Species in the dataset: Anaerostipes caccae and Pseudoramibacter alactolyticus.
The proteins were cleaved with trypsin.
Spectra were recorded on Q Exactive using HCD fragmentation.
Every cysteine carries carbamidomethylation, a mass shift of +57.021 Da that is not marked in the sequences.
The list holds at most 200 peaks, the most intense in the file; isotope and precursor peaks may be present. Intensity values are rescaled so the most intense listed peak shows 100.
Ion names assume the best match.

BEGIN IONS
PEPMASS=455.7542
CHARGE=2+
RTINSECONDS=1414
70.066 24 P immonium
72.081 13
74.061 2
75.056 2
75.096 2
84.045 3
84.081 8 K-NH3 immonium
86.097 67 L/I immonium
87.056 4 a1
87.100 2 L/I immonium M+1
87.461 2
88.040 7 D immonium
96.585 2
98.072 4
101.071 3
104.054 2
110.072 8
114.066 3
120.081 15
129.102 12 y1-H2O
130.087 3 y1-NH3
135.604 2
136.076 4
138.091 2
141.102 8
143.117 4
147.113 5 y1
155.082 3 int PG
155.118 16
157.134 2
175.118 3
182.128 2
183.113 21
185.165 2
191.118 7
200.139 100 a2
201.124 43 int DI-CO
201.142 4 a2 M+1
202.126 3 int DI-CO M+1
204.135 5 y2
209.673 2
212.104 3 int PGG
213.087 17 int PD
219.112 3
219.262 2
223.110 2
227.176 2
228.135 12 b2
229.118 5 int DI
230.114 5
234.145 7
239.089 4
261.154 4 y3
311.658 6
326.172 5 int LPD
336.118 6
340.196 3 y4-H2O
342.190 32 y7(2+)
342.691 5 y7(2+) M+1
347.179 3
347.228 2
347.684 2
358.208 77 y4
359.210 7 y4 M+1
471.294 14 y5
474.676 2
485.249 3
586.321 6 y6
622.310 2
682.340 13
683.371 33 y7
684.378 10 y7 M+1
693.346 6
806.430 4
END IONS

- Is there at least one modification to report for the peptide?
  No, none.

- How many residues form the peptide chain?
  Residues: 9.

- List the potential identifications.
  NLPDIPGGK
How sure: 99%

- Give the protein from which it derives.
  GroES-like protein (ANACAC_00867, B0MBE0, Anaerostipes caccae), residues 365 to 373; the same sequence is also encoded elsewhere (other genes: 1).